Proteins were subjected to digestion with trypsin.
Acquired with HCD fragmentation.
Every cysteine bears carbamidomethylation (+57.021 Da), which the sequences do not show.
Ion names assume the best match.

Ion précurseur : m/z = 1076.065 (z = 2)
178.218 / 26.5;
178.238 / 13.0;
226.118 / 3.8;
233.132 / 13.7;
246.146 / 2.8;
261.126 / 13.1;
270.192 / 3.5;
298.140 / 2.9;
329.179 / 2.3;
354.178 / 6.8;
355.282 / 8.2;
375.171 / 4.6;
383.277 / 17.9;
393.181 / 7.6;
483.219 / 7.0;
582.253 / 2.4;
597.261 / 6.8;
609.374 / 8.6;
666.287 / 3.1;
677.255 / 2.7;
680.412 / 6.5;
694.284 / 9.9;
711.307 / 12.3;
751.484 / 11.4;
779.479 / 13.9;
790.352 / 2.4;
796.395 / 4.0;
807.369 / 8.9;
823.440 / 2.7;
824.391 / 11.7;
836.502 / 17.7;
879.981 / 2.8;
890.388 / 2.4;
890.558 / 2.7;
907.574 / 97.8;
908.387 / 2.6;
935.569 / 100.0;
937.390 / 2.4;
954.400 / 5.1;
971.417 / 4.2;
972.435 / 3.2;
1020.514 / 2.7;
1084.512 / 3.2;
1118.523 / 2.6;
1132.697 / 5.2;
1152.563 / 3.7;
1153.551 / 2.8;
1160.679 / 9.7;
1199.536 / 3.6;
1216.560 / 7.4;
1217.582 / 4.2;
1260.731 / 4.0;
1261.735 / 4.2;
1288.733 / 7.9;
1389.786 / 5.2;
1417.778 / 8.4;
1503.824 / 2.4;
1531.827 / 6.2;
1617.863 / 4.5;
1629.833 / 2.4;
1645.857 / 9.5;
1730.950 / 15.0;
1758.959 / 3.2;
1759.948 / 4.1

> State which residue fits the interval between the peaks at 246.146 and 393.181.
For a gap of 147.035, the match is methionine (M) with oxidation, with residue mass 147.035.

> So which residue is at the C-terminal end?
Residue: asparagine (N).

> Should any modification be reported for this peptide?
Yes - oxidation on M17.

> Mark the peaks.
{"246.15": "y2", "393.18": "y3", "1216.56": "y10", "270.19": "b2", "383.28": "b3", "609.37": "b5", "680.41": "b6", "779.48": "b7", "836.50": "b8", "935.57": "b9", "1160.68": "b11", "1288.73": "b12", "1417.78": "b13", "1531.83": "b14", "1645.86": "b15", "823.44": "b15^2", "1758.96": "b16", "879.98": "b16^2", "375.17": "y3-18", "1152.56": "y10-64", "1199.54": "y10-17", "355.28": "a3", "751.48": "a7", "907.57": "a9", "1389.79": "a13", "1503.82": "a14", "1617.86": "a15", "1730.95": "a16", "226.12": "internal PQ", "233.13": "internal IM(ox)-28", "261.13": "internal IM(ox)", "298.14": "internal PEA", "354.18": "internal PQQ", "483.22": "internal PQQE", "597.26": "internal PQQEN", "711.31": "internal PQQENN", "1759.95": "b16 iso1"}

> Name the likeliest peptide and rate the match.
RIIPEAVGVPQQENNIM(ox)IN
Confidence in the match: 99%

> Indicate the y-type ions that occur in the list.
y2, y3 and y10.

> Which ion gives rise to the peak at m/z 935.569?
m/z 935.569: b9, the first 9 residues (RIIPEAVGV), charge 1+.

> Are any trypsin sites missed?
1 missed: after R1.

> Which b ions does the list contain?
b2, b3, b5, b6, b7, b8, b9, b11, b12, b13, b14, b15 and b16.